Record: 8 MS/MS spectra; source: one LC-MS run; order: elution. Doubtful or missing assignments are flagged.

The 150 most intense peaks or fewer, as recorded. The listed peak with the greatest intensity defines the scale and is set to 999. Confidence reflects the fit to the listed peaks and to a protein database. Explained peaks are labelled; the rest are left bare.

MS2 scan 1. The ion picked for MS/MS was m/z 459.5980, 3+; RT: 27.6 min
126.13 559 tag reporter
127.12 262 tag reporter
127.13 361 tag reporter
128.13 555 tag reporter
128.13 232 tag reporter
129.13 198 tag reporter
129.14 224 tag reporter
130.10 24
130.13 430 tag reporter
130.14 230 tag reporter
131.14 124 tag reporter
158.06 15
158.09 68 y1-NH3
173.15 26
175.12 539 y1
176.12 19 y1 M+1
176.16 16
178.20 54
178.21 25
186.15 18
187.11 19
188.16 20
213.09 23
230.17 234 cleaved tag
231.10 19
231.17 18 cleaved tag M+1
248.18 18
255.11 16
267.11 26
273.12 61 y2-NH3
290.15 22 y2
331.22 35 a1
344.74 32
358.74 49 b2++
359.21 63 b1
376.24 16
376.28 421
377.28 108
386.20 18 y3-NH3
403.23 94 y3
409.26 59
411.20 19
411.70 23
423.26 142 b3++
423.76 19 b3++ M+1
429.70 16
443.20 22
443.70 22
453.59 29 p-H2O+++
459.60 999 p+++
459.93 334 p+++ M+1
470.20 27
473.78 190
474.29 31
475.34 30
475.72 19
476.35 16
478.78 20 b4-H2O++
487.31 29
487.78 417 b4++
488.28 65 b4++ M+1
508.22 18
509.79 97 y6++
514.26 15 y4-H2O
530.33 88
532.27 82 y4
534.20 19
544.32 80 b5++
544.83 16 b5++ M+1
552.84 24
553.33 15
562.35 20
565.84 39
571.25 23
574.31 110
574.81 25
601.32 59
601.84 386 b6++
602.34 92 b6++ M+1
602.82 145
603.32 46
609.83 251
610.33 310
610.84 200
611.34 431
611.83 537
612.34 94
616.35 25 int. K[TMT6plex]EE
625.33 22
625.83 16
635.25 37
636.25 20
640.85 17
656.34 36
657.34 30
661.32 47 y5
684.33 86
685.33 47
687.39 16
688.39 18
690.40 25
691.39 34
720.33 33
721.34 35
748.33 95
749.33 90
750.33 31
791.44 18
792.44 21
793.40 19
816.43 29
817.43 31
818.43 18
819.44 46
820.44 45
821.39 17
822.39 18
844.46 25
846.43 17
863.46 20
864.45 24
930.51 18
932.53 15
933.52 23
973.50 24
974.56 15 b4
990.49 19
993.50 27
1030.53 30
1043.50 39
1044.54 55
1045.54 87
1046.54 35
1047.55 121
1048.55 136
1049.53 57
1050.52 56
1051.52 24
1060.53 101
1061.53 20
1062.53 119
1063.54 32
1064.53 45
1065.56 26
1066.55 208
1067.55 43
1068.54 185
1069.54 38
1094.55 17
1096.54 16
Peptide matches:
- [TMT6plex]-EK[TMT6plex]EELDR (prob. 80%)
- [TMT6plex]-EK[TMT6plex]EEIDR (prob. 15%)

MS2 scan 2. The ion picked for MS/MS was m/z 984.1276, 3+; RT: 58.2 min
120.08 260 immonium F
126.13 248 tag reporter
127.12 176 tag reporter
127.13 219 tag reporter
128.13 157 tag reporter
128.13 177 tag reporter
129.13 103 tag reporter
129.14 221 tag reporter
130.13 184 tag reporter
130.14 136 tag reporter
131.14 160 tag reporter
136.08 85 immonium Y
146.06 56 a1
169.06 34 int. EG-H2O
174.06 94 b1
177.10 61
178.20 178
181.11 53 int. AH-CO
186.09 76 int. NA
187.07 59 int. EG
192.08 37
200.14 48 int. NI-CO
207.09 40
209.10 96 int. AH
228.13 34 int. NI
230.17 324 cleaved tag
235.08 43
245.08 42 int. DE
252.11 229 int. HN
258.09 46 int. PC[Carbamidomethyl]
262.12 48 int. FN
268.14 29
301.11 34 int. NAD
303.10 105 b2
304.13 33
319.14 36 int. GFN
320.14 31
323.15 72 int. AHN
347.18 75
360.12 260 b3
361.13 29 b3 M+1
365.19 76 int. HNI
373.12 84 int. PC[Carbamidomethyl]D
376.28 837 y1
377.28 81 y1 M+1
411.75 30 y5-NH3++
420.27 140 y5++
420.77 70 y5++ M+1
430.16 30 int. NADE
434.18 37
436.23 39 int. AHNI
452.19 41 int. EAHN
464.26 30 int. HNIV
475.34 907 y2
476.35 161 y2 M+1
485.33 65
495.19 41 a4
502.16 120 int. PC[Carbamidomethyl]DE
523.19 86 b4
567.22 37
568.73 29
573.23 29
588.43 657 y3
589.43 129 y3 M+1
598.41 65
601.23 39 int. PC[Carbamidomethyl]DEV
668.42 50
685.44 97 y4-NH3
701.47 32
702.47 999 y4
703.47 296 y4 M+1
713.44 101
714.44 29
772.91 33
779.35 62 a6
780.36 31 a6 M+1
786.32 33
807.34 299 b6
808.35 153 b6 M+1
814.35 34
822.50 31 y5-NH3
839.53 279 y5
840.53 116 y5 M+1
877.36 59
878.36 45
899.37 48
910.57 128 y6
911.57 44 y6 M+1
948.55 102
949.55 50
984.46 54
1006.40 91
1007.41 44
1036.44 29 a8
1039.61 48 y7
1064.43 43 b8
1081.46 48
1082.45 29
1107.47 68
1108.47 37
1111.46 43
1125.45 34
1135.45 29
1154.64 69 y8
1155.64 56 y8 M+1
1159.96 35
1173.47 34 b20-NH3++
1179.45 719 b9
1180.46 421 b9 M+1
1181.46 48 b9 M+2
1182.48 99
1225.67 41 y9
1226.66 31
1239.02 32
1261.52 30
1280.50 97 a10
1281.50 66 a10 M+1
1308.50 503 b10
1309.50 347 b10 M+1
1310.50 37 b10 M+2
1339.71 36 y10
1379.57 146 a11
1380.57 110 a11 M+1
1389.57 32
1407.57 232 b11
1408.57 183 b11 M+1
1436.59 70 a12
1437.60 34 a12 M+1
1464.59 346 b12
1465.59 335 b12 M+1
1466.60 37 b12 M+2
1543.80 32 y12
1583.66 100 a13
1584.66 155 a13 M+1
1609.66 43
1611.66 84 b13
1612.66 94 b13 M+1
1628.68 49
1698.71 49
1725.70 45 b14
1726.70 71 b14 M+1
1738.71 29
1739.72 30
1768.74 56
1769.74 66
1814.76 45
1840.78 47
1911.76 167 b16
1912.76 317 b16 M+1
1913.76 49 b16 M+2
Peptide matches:
- [Acetyl]-MEGYQRPC[Carbamidomethyl]DEVGFNADEAHNIVK[TMT6plex] (prob. 99%)
Intensity explained: 86%; Bonds covered: 20 of 22; Species: Mus musculus

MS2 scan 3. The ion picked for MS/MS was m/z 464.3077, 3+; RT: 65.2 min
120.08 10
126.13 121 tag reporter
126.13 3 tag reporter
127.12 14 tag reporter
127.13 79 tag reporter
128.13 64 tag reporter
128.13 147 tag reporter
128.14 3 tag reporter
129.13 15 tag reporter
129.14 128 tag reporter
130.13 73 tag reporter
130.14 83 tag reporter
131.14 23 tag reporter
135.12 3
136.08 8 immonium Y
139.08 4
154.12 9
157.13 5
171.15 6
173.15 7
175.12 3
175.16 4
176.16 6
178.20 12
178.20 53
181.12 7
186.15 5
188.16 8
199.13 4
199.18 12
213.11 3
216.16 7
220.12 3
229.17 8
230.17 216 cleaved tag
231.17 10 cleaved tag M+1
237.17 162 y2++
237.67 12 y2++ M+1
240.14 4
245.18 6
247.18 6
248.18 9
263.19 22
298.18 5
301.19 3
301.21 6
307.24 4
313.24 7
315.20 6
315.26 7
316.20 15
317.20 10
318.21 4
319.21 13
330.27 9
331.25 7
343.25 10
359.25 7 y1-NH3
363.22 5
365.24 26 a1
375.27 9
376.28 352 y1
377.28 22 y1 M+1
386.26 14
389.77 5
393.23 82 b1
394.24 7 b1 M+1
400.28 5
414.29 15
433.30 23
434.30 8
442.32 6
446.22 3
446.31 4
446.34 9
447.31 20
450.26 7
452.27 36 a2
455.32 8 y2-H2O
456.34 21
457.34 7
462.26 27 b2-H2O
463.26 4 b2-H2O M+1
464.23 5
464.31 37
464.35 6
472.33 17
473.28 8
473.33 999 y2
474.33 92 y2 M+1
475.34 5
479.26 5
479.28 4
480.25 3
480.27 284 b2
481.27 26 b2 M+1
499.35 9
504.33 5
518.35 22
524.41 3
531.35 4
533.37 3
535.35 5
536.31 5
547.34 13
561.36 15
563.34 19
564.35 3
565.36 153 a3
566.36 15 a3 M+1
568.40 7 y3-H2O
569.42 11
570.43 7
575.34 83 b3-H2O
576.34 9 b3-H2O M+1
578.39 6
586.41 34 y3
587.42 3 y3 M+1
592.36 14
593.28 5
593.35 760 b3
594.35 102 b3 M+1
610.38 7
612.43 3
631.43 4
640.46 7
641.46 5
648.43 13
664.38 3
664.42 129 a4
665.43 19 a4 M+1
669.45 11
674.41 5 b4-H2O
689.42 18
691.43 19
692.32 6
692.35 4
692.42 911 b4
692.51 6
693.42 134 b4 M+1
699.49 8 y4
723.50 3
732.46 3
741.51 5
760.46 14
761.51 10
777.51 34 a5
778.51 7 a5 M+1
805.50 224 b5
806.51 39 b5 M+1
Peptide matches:
- [TMT6plex]-YSLVIIPK[TMT6plex] (prob. 99%)
Intensity explained: 87%; Bonds covered: 7 of 7; Species: Mus musculus
Probable co-eluting peptide: [TMT6plex]-GLVLGIYAK[TMT6plex] (3+, m/z 464.64): b2 = 400.28; y2 = 447.31; b3 = 499.35; y3 = 610.38; b4 = 612.43; b5 = 669.45

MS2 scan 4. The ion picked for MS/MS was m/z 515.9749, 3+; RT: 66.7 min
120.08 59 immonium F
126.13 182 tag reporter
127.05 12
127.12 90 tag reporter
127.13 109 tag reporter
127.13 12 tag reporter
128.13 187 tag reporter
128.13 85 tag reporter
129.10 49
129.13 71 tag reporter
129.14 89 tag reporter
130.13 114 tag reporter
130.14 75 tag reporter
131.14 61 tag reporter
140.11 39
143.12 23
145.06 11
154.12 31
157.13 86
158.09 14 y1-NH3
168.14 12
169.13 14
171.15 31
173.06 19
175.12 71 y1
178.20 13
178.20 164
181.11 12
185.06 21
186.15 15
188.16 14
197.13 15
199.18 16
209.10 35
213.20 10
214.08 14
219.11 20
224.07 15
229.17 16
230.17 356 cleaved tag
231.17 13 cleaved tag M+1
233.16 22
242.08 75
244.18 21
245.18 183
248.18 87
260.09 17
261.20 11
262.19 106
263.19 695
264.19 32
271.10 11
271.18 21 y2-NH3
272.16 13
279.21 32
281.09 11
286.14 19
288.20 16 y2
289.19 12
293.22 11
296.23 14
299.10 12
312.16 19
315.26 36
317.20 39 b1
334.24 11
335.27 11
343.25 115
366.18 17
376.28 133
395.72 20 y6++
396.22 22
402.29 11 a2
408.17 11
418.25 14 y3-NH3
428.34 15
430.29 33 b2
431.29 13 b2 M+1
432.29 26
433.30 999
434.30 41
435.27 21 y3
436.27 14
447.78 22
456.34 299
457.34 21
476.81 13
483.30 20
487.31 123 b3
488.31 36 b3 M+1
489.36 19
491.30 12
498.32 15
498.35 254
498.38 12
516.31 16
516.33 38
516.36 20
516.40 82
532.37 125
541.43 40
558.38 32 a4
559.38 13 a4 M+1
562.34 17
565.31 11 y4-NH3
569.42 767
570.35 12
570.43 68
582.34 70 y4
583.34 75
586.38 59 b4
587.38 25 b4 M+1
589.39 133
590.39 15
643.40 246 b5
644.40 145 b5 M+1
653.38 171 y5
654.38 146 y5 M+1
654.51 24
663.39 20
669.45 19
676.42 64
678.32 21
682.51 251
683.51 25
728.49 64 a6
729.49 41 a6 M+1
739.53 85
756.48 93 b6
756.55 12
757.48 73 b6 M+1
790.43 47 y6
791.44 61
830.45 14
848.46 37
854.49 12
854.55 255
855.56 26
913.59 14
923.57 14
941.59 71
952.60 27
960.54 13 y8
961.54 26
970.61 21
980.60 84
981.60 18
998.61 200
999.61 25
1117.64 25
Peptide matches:
- [TMT6plex]-SIGVGLHAFFIR (prob. 90%)
Intensity explained: 31%; Bonds covered: 11 of 11; Species: Mus musculus

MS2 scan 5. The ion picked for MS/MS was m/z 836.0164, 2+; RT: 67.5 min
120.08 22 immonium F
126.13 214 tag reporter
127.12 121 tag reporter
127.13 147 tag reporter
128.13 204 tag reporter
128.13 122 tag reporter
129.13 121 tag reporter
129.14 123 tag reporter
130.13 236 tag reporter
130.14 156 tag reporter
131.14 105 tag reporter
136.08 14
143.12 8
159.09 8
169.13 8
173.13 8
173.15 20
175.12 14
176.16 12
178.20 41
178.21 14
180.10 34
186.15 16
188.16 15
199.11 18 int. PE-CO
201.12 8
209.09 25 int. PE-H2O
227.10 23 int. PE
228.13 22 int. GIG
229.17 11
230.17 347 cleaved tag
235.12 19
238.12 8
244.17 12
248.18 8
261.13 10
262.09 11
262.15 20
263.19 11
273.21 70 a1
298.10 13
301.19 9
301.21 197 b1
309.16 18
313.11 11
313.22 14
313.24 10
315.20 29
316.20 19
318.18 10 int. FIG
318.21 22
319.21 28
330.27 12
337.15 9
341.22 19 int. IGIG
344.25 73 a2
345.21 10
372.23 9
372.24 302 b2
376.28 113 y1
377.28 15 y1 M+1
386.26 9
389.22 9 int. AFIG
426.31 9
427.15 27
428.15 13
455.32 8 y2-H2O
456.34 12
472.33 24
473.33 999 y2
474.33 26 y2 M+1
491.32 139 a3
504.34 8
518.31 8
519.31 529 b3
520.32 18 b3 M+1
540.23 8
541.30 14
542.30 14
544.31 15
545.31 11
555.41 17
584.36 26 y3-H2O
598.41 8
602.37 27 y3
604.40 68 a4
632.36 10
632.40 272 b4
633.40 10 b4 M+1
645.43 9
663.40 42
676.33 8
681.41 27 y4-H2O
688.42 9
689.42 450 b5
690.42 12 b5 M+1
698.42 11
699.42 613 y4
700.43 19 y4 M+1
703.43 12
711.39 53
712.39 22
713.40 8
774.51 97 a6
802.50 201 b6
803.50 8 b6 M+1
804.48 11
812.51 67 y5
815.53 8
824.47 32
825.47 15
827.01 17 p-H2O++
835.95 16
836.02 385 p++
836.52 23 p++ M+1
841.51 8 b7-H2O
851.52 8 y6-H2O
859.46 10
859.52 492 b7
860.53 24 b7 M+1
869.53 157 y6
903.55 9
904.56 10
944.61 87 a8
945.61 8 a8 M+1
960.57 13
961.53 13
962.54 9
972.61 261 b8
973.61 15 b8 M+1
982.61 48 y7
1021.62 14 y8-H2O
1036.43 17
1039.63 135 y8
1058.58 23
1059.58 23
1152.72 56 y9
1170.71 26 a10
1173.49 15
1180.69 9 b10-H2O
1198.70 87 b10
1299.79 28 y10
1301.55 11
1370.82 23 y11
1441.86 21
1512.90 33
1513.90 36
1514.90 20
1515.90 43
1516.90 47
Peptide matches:
- [TMT6plex]-AAFIGIGLPEPK[TMT6plex] (prob. 99%)
Intensity explained: 86%; Bonds covered: 11 of 11; Species: Mus musculus

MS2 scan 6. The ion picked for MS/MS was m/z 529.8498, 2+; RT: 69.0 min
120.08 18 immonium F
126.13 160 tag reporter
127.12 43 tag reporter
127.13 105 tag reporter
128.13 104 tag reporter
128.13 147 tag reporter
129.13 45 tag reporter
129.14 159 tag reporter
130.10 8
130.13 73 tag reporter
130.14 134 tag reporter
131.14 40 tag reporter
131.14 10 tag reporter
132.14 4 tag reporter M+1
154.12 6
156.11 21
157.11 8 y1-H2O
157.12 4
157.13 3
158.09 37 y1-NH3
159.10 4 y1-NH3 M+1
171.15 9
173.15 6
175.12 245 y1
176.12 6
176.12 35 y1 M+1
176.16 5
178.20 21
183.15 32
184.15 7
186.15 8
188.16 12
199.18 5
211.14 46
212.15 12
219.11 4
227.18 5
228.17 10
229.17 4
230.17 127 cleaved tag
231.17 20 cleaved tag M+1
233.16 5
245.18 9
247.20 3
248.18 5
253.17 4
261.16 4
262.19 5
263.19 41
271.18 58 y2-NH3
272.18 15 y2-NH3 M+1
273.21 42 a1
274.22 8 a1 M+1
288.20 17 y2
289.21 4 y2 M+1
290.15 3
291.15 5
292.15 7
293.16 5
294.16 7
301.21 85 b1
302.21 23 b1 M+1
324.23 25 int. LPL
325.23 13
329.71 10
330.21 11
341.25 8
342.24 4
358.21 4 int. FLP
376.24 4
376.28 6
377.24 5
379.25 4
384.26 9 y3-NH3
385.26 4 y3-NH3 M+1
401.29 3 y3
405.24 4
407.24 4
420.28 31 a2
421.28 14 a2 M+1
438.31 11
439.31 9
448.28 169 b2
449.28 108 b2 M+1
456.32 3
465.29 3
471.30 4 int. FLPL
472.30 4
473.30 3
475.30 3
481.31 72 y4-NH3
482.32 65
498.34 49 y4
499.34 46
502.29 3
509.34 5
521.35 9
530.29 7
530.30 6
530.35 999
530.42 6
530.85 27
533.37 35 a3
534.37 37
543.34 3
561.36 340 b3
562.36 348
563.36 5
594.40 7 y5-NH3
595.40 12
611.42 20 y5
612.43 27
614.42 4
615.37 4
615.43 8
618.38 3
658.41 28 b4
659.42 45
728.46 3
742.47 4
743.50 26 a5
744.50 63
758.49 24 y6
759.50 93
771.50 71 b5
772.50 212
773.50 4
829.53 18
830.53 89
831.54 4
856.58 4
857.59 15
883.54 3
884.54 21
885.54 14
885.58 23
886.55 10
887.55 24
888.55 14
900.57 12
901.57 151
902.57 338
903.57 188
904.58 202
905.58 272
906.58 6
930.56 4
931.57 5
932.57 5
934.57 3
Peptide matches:
- [TMT6plex]-AFLPLLR (prob. 99%)
Intensity explained: 42%; Bonds covered: 6 of 6; Species: Mus musculus

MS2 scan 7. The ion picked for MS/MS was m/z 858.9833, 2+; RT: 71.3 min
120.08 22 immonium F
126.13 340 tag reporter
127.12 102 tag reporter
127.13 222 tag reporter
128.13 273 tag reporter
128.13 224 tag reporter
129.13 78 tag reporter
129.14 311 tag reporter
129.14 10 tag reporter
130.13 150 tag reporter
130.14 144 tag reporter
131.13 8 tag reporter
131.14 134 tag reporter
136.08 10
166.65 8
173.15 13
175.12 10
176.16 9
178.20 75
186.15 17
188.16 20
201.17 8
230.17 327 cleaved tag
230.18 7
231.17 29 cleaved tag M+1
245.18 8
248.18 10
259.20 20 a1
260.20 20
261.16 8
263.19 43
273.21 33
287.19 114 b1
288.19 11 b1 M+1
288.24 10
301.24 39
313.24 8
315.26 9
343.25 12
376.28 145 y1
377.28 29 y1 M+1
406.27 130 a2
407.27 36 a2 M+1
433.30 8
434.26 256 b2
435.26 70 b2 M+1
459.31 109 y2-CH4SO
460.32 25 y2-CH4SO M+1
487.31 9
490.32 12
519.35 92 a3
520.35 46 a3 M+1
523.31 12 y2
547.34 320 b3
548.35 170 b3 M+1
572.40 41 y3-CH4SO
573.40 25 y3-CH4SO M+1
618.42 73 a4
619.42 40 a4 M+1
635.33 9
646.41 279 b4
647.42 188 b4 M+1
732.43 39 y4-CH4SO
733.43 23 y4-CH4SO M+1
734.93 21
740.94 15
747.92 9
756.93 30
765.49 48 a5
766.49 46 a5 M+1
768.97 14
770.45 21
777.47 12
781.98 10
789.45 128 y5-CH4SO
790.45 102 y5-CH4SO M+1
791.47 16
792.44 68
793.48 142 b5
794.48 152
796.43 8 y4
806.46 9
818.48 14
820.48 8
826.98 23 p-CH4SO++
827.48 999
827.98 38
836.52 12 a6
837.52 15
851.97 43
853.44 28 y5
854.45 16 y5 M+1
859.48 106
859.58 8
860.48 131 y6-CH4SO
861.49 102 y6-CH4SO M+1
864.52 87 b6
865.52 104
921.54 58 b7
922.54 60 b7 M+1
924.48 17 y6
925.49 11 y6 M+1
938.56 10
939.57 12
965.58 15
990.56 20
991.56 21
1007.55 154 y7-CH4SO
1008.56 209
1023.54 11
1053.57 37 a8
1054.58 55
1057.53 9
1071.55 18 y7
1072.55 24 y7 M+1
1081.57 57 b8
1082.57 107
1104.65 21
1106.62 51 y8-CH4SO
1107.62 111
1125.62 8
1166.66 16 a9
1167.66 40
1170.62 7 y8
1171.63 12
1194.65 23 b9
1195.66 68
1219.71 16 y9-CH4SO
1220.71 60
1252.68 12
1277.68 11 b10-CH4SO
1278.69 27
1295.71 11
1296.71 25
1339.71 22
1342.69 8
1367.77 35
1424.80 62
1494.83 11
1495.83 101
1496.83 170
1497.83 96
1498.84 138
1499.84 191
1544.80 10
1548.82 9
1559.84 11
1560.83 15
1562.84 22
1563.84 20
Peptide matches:
- [TMT6plex]-GFLVFAGC[Carbamidomethyl]LM[Oxidation]K[TMT6plex] (prob. 99%)
Intensity explained: 61%; Bonds covered: 10 of 10; Species: Mus musculus

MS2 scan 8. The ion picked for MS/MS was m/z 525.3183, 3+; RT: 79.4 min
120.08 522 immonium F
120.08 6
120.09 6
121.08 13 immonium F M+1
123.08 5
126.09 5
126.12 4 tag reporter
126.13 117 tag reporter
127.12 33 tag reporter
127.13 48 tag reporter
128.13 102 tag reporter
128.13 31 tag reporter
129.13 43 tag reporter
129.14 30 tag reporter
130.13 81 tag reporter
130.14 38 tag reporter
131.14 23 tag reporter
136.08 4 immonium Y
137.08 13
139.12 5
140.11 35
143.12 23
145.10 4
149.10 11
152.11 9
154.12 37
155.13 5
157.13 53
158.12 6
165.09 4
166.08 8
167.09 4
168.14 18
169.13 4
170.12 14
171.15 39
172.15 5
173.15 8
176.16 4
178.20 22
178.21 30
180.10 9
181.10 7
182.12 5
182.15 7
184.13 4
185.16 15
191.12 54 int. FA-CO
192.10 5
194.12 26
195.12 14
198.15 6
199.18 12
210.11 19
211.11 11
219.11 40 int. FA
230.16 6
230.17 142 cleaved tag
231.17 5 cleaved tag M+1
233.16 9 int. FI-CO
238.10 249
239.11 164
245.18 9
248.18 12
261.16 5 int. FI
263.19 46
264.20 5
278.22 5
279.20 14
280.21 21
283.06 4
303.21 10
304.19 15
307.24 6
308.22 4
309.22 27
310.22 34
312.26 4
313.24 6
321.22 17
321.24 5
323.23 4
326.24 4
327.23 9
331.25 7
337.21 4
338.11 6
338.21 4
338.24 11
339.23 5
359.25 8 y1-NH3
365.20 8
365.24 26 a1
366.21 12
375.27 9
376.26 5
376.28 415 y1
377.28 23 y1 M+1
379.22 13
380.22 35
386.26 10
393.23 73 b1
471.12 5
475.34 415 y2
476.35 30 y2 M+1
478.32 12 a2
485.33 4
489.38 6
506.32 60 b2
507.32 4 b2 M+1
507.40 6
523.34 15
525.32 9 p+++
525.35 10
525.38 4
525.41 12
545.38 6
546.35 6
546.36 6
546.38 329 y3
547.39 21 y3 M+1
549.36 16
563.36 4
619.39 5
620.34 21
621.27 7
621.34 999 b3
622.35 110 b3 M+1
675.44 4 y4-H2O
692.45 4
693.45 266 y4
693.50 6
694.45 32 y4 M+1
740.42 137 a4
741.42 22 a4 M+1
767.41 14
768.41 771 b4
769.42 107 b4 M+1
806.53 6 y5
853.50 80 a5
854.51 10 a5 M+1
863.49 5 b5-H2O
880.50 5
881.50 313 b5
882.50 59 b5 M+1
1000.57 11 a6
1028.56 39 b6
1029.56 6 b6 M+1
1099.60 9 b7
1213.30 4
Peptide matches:
- [TMT6plex]-YLDFIFAVK[TMT6plex] (prob. 99%)
Intensity explained: 79%; Bonds covered: 8 of 8; Species: Mus musculus

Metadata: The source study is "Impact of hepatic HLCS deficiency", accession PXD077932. Sampled organism(s): Mus musculus. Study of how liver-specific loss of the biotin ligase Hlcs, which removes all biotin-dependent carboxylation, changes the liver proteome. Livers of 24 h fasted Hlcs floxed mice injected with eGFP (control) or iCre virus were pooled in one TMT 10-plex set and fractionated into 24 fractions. Conditions of this sample: run type: fraction series; material: liver; genotype: Hlcs floxed; time: 24 h fasted; tmt mix: eGFP-injected control and iCre-injected Hlcs liver knockout; fraction: 24. Proteins were proteolysed with trypsin. Mass spectrometer: Orbitrap Fusion Lumos. Fragmentation method: HCD.